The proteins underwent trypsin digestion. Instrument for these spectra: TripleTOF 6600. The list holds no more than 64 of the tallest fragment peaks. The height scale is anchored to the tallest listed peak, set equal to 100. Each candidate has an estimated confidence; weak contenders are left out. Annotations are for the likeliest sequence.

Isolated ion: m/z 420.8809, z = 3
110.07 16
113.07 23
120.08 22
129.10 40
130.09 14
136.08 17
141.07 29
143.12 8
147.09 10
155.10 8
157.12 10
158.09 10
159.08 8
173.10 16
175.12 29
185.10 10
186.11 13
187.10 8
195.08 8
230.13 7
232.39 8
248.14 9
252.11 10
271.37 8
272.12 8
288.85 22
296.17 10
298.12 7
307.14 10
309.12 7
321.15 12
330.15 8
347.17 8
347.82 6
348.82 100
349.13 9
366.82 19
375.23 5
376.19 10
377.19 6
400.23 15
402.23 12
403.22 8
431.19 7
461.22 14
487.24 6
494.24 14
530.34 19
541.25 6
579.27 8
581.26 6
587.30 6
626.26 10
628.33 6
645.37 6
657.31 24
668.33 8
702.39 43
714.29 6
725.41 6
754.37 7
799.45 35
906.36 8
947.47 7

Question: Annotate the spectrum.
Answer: 120.08 [imm F], 175.12 [y1], 400.23 [y7 2+], 530.34 [y4], 645.37 [y5], 702.39 [y6], 714.29 [b7-NH3], 799.45 [y7]

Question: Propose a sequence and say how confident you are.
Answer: GEQFPGDKNIR
Probability correct: 99%
Other contenders: none found

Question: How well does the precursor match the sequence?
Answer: The error is -3.9 ppm, given a calculated m/z of 420.8826.